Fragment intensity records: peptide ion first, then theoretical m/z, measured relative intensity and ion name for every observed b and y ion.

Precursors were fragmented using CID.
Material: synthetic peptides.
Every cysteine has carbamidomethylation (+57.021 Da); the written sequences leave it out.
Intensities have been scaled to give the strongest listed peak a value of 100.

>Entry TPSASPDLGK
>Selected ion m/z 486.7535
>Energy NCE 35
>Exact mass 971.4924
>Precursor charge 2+
147.1128:6 [y1]  199.1077:36 [b2]  204.1343:9 [y2]
265.1526:4 [y5(2+)]  286.1397:9 [b3]  308.6687:6 [y6(2+)]
317.2183:49 [y3]  344.1872:4 [y7(2+)]  357.1768:15 [b4]
387.7032:13 [y8(2+)]  432.2453:15 [y4]  436.2296:100 [y9(2+)]
444.2089:23 [b5]  529.2980:28 [y5]  616.3301:57 [y6]
656.2886:40 [b7]  687.3672:28 [y7]  769.3727:6 [b8]
774.3992:79 [y8]  826.3941:6 [b9]  871.4520:4 [y9]

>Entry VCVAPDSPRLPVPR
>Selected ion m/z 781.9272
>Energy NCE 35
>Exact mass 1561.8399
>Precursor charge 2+
260.1064:5 [b2]  272.1717:3 [y2]  359.1747:7 [b3]
371.2401:1 [y3]  417.7690:3 [y7(2+)]  430.2119:4 [b4]
461.2851:100 [y8(2+)]  468.2929:11 [y4]  567.3250:11 [y10(2+)]
581.3770:9 [y5]  602.8435:4 [y11(2+)]  642.2916:2 [b6]
646.3450:1 [b12(2+)]  652.3777:8 [y12(2+)]  729.3236:2 [b7]
732.3930:5 [y13(2+)]  737.4781:3 [y6]  834.5308:4 [y7]
921.5629:13 [y8]  982.4775:4 [b9]  1095.5615:5 [b10]
1133.6426:5 [y10]  1204.6797:2 [y11]  1291.6827:9 [b12]
1388.7355:3 [b13]

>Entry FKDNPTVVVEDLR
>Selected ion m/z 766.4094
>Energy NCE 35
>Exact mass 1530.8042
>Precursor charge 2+
276.1707:11 [b2]  288.2030:71 [y2]  365.7083:2 [y6(2+)]
391.1976:12 [b3]  401.7083:3 [b7(2+)]  403.2299:6 [y3]
415.2425:1 [y7(2+)]  505.2405:15 [b4]  514.2928:3 [y9(2+)]
532.2725:13 [y4]  565.2980:1 [b10(2+)]  571.3142:7 [y10(2+)]
602.2933:5 [b5]  622.8115:3 [b11(2+)]  628.8277:3 [y11(2+)]
631.3409:27 [y5]  679.3535:2 [b12(2+)]  692.8752:15 [y12(2+)]
703.3409:5 [b6]  730.4094:70 [y6]  802.4094:20 [b7]
829.4778:13 [y7]  901.4778:15 [b8]  930.5255:16 [y8]
1000.5462:13 [b9]  1027.5782:100 [y9]  1129.5887:7 [b10]
1141.6212:32 [y10]  1244.6157:98 [b11]  1256.6481:56 [y11]
1357.6998:4 [b12]

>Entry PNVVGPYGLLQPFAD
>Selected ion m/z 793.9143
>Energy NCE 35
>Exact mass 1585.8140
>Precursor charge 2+
311.1714:6 [b3]  352.1503:2 [y3]  410.2398:16 [b4]
449.2031:66 [y4]  467.2613:3 [b5]  564.3140:1 [b6]
577.2617:49 [y5]  690.3457:15 [y6]  727.3774:55 [b7]
803.4298:1 [y7]  860.4512:6 [y8]  897.4828:15 [b9]
1010.5670:69 [b10]  1023.5146:2 [y9]  1120.5674:6 [y10]
1138.6255:100 [b11]  1177.5887:26 [y11]  1276.6572:3 [y12]
1382.7467:2 [b13]